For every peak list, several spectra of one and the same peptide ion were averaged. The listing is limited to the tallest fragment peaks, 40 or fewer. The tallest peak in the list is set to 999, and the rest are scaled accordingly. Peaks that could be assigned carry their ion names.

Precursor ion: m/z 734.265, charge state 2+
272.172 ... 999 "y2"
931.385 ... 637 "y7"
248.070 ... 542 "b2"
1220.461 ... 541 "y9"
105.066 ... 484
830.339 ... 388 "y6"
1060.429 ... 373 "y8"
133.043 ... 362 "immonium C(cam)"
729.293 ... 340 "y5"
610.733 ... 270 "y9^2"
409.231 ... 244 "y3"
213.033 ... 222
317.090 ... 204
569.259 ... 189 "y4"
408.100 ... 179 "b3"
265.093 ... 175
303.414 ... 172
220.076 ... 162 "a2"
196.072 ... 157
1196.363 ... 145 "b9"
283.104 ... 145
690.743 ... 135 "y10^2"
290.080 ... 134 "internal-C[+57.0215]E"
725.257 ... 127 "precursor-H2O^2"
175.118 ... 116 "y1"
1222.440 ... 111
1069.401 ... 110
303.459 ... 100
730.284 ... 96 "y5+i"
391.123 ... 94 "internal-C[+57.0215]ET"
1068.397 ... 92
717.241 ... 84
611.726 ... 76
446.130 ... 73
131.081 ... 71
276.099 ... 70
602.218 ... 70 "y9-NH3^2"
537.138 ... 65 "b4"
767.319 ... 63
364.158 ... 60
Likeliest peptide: SC[+57.0215]C[+57.0215]ETTC[+57.0215]C[+57.0215]HPR, probability 0.99
Modifications: carbamidomethylation on C2, carbamidomethylation on C3, carbamidomethylation on C7 and carbamidomethylation on C8 | Elemental formula: C53H86N20O21S4 | Monoisotopic mass: 1466.5159 Da | Order not fixed by the main ion series: none

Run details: The sample material stems from Escherichia coli. These are HCD spectra.